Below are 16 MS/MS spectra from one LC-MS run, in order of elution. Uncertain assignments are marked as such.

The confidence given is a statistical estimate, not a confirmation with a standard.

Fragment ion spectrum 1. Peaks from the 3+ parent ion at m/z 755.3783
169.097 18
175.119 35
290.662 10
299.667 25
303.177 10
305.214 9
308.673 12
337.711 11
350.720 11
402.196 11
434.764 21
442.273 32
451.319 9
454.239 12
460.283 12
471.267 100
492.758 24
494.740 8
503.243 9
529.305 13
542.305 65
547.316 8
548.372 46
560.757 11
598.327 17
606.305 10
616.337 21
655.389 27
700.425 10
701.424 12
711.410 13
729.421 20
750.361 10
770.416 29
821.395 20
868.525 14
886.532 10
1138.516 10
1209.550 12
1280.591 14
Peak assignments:
| m/z | ion |
|---|---|
| 451.319 | y1 |
| 548.372 | y2 |
| 492.758 | y6++ |
| 606.305 | b3 |
| 750.361 | b5 |
| 821.395 | b6 |
| 1138.516 | b9 |
| 1209.550 | b10 |
| 1280.591 | b11 |
| 886.532 | y6-H3PO4 |
| 305.214 | tag ion |
Sequences that fit:
#1 [TMTpro]-EGDGSATTDAAPATS[Phospho]PK[TMTpro]: 80%
#2 [TMTpro]-EGDGSATTDAAPAT[Phospho]SPK[TMTpro]: 10%
Taxon: Mus musculus

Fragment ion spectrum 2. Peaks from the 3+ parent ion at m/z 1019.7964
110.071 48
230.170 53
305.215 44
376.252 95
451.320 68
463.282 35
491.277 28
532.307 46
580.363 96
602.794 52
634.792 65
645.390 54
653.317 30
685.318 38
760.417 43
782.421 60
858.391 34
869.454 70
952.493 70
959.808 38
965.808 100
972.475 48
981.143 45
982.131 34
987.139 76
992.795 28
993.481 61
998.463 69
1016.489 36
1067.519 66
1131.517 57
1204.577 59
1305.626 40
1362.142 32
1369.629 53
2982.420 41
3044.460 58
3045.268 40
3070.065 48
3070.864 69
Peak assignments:
| m/z | ion |
|---|---|
| 451.320 | y1 |
| 580.363 | y2 |
| 782.421 | y4 |
| 869.454 | y5 |
| 1016.489 | y6 |
| 1131.517 | y7 |
| 634.792 | y8++ |
| 1369.629 | y9 |
| 685.318 | y9++ |
| 376.252 | b1 |
| 463.282 | b2 |
| 858.391 | b5 |
| 952.493 | y6-CH4SO |
| 1067.519 | y7-CH4SO |
| 1204.577 | y8-CH4SO |
| 602.794 | y8-CH4SO++ |
| 1305.626 | y9-CH4SO |
| 653.317 | y9-CH4SO++ |
| 532.307 | b3-H3PO4 |
| 645.390 | b4-H3PO4 |
| 760.417 | b5-H3PO4 |
| 972.475 | b16-H3PO4++ |
| 987.139 | prec-H3PO4+++ |
| 998.463 | prec-CH4SO+++ |
| 110.071 | immonium H |
| 305.215 | tag ion |
Sequences that fit:
#1 [TMTpro]-ASS[Phospho]IDSASNTELQTHDM[Oxidation]SSDEK[TMTpro]: 95%
Modified residues: a TMTpro tag on the N-terminus, phosphorylation on S3, oxidation on M17 and a TMTpro tag on K22
Precursor mass error: -3.4 ppm
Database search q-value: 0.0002
Taxon: Mus musculus

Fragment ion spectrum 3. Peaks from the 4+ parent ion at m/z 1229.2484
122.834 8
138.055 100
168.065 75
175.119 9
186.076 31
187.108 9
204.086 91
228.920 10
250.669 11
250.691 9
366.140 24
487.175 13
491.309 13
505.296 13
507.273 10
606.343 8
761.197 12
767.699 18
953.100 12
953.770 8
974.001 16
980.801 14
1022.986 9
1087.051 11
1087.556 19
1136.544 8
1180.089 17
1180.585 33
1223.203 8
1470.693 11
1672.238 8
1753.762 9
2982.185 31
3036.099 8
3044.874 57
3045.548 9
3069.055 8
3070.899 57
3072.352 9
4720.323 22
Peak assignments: no assignments
Sequences that fit: no reliable match

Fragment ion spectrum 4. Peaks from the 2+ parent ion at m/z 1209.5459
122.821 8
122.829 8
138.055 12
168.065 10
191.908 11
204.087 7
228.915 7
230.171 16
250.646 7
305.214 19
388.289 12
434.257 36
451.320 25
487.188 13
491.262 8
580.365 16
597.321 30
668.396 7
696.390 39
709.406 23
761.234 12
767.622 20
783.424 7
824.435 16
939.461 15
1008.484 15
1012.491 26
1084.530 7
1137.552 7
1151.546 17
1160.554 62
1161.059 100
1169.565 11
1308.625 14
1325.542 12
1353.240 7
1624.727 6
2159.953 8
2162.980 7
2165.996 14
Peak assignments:
| m/z | ion |
|---|---|
| 451.320 | y1 |
| 580.365 | y2 |
| 709.406 | y3 |
| 824.435 | y4 |
| 939.461 | y5 |
| 434.257 | b1 |
| 597.321 | b2 |
| 696.390 | b3 |
| 783.424 | b4 |
| 1012.491 | b6 |
| 1008.484 | y6-H3PO4 |
| 1308.625 | y9-H3PO4 |
| 1624.727 | y12-H3PO4 |
| 668.396 | a3 |
| 1160.554 | prec-H3PO4++ |
| 305.214 | tag ion |
| 1161.059 | prec-H3PO4++ 13C |
Sequences that fit:
#1 [TMTpro]-EYVSNDATQS[Phospho]DDEEK[TMTpro]: 90%
#2 [TMTpro]-EYVSNDAT[Phospho]QSDDEEK[TMTpro]: 5%
Modified residues: a TMTpro tag on the N-terminus, phosphorylation on S10 and a TMTpro tag on K15
Precursor mass error: +0.2 ppm
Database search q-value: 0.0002
Taxon: Mus musculus

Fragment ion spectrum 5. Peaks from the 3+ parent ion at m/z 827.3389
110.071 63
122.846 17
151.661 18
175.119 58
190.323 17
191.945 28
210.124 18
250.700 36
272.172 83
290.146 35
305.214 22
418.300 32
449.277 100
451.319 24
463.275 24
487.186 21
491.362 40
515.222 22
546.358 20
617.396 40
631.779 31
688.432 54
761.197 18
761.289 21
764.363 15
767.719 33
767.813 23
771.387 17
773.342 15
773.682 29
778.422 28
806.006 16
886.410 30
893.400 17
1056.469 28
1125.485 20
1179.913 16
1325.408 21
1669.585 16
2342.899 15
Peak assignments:
| m/z | ion |
|---|---|
| 175.119 | y1 |
| 272.172 | y2 |
| 764.363 | y6 |
| 893.400 | y7 |
| 1056.469 | y8 |
| 771.387 | b4 |
| 886.410 | b5 |
| 1125.485 | y9-H3PO4 |
| 631.779 | y10-H3PO4++ |
| 806.006 | prec-CH4SO+++ |
| 110.071 | immonium H |
| 305.214 | tag ion |
Sequences that fit:
#1 [TMTpro]-ESYSDSM[Oxidation]HS[Phospho]YEEFSEPR: 98%
Modified residues: a TMTpro tag on the N-terminus, oxidation on M7 and phosphorylation on S9
Precursor mass error: +4.1 ppm
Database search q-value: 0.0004
Taxon: Mus musculus

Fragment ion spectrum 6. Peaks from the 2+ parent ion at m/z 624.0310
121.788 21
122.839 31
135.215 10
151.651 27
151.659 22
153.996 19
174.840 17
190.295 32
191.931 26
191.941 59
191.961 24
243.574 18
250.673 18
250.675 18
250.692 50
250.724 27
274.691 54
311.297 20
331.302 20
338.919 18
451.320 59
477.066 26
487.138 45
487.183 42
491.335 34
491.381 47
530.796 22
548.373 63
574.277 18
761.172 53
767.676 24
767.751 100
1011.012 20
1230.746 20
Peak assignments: no assignments
Sequences that fit: no peptide assigned

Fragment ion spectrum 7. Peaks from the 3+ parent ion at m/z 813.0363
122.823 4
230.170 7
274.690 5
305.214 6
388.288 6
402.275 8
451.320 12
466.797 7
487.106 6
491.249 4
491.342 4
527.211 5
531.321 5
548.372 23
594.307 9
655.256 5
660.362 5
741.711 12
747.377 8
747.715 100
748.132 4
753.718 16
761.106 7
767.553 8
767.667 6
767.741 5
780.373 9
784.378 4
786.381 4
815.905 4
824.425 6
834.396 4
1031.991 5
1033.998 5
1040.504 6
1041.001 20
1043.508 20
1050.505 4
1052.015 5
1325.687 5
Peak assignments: no assignments
Sequences that fit: unknown

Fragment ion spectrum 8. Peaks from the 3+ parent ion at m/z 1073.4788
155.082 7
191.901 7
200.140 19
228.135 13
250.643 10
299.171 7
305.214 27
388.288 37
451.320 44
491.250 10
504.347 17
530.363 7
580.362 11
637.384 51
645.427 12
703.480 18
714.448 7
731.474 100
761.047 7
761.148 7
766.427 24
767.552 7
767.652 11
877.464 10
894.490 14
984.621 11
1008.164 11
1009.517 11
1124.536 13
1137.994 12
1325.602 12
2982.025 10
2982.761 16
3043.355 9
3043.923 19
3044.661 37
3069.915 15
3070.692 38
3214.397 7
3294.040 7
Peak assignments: no assignments
Sequences that fit: no confident match

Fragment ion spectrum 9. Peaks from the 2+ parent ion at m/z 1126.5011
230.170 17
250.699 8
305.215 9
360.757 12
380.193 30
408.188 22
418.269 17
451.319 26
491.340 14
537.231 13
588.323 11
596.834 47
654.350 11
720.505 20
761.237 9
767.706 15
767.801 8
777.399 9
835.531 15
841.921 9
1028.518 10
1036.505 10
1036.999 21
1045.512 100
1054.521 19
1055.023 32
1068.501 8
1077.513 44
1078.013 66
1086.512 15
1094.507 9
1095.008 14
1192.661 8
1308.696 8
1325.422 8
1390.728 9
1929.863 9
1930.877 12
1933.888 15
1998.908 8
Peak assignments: no assignments
Sequences that fit: unassigned

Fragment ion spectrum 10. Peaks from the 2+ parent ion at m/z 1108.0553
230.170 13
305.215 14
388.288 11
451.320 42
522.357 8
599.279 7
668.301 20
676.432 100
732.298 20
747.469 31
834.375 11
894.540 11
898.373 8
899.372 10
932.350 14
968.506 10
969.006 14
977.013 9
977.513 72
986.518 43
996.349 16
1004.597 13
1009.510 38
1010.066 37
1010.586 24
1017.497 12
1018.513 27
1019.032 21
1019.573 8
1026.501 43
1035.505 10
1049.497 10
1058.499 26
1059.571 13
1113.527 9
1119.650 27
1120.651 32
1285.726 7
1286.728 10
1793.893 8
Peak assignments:
| m/z | ion |
|---|---|
| 451.320 | y1 |
| 1004.597 | y6 |
| 1026.501 | b6-H3PO4 |
| 1113.527 | b7-H3PO4 |
| 305.215 | tag ion |
Sequences that fit:
#1 [TMTpro]-RS[Phospho]SS[Phospho]ELSPEVVEK[TMTpro]: 15%
#2 [TMTpro]-RS[Phospho]SSELS[Phospho]PEVVEK[TMTpro]: 15%
#3 [TMTpro]-RSSS[Phospho]ELS[Phospho]PEVVEK[TMTpro]: 15%
#4 [TMTpro]-RSS[Phospho]S[Phospho]ELSPEVVEK[TMTpro]: 15%

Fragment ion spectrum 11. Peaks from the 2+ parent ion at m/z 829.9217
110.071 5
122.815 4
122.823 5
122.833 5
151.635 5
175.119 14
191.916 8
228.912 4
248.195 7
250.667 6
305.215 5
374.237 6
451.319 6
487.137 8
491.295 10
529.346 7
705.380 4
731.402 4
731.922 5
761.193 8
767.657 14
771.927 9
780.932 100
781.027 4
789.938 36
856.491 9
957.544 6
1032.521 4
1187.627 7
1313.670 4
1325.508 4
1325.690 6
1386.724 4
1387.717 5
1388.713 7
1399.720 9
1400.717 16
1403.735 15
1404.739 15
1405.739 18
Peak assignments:
| m/z | ion |
|---|---|
| 175.119 | y1 |
| 529.346 | y4 |
| 856.491 | y7 |
| 957.544 | y8 |
| 1187.627 | y10 |
| 705.380 | b4-H3PO4 |
| 1032.521 | b7-H3PO4 |
| 780.932 | prec-H3PO4++ |
| 305.215 | tag ion |
Sequences that fit:
#1 [TMTpro]-S[Phospho]TETPTEQLLR: 90%
Modified residues: a TMTpro tag on the N-terminus and phosphorylation on S1
Precursor mass error: +2.4 ppm
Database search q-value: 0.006
Taxon: Mus musculus

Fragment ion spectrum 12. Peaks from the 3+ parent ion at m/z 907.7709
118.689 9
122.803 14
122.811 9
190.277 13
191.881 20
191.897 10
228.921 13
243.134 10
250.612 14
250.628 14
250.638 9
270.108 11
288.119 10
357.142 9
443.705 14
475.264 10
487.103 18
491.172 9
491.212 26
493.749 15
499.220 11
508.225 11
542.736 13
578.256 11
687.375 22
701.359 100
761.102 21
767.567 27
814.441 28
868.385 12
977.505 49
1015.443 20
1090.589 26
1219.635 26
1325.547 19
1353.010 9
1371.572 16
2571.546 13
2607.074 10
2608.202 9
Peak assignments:
| m/z | ion |
|---|---|
| 475.264 | y4 |
| 701.359 | y6 |
| 814.441 | y7 |
| 977.505 | y8 |
| 1090.589 | y9 |
| 1219.635 | y10 |
| 1015.443 | b6 |
| 687.375 | b4-H3PO4 |
| 868.385 | b5-H2O |
| 1371.572 | b10-H2O |
| 243.134 | IE internal |
| 270.108 | ESA-H2O internal |
| 288.119 | ESA internal |
Sequences that fit:
#1 [TMTpro]-QNS[Phospho]ATESAESIEIYIPEAQTR: 85%
Modified residues: a TMTpro tag on the N-terminus and phosphorylation on S3
Precursor mass error: +1.5 ppm
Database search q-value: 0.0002
Taxon: Mus musculus

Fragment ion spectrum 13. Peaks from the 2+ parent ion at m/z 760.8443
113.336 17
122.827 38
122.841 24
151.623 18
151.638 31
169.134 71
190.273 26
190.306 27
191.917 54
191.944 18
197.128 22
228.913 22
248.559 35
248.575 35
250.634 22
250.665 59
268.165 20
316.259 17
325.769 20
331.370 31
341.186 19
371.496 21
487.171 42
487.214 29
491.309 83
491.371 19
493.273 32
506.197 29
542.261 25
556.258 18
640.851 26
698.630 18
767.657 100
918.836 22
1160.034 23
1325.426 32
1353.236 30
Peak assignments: no assignments
Sequences that fit: unassigned

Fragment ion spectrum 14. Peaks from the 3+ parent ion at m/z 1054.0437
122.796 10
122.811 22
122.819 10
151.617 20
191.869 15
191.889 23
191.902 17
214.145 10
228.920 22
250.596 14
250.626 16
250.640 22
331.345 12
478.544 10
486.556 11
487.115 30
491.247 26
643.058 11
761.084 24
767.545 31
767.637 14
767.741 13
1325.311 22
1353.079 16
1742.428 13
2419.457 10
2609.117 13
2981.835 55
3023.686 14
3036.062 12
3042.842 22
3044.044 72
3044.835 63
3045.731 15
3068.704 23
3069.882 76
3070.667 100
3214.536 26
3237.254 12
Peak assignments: no assignments
Sequences that fit: no confident match

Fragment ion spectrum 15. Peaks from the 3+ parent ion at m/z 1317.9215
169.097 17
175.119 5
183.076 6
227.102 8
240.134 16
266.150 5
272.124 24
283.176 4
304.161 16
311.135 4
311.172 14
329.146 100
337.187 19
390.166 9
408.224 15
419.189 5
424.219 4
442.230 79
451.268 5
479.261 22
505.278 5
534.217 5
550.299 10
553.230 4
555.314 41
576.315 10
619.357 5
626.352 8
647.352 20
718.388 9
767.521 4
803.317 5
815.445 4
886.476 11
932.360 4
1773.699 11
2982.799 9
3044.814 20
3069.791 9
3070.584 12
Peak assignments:
| m/z | ion |
|---|---|
| 175.119 | y1 |
| 337.187 | y6++ |
| 479.261 | y9++ |
| 803.317 | b8++ |
Sequences that fit:
#1 [TMTpro]-Y[Phospho]LC[Carbamidomethyl]C[Carbamidomethyl]DWHWTTDRSSGNSANDLANVAVIDGNR: 15%
#2 [TMTpro]-YLC[Carbamidomethyl]C[Carbamidomethyl]DWHWTTDRSSGNS[Phospho]ANDLANVAVIDGNR: 10%
#3 [TMTpro]-YLC[Carbamidomethyl]C[Carbamidomethyl]DWHWTTDRSS[Phospho]GNSANDLANVAVIDGNR: 5%
#4 [TMTpro]-YLC[Carbamidomethyl]C[Carbamidomethyl]DWHWTTDRS[Phospho]SGNSANDLANVAVIDGNR: 5%

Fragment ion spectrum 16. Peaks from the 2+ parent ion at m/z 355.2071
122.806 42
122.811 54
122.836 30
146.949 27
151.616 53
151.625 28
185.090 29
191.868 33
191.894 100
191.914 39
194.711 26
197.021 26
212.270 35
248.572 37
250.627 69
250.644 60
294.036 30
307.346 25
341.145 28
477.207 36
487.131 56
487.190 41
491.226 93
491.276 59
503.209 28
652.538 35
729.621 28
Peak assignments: no assignments
Sequences that fit: no confident match

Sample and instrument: This sample is of Mus musculus origin. Whole brains snap-frozen, trypsin-digested, fractionated by solid-phase extraction; phosphopeptides enriched by site-specific antibody immunoaffinity (protein A beads); LC-MS/MS on Orbitrap Fusion. Enzymatic digestion was performed using trypsin. Mass spectrometer: Orbitrap Fusion. Fragmentation method: HCD.